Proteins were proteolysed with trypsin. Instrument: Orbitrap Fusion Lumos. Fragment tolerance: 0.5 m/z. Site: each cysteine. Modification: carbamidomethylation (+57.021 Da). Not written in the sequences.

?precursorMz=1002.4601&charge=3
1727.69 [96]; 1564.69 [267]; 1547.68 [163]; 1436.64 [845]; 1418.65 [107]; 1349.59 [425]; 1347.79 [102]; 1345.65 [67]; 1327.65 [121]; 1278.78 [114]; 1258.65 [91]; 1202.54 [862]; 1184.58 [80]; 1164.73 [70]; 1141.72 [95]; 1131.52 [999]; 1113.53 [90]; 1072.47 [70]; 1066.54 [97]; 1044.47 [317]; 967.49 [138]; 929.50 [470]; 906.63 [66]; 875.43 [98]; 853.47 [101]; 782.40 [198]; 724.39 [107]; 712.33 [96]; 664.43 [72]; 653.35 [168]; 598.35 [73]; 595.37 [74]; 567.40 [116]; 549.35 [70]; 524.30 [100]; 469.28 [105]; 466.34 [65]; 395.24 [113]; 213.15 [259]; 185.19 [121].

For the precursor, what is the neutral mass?
3004.358 Da, where the mass equals 3 times (m/z − 1.00728).

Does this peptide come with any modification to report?
None to report.

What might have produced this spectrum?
{"IVVPSAPIEEENYQSFASDFEEEYGR": 0.99}

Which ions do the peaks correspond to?
185.19 a2+
213.15 b2+
395.24 y3+
524.30 y4+
549.35 b6-H2O+
567.40 b6+
653.35 y5+
664.43 b7+
712.33 b13-H2O++
782.40 y6+
906.63 b9+
929.50 y7+
1044.47 y8+
1113.53 y9-H2O+
1131.52 y9+
1164.73 b11+
1184.58 y10-H2O+
1202.54 y10+
1278.78 b12+
1347.79 y23++
1349.59 y11+
1418.65 y12-H2O+
1436.64 y12+
1547.68 y13-NH3+
1564.69 y13+
1727.69 y14+

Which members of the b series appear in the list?
b2, b6, b7, b9, b11 and b12.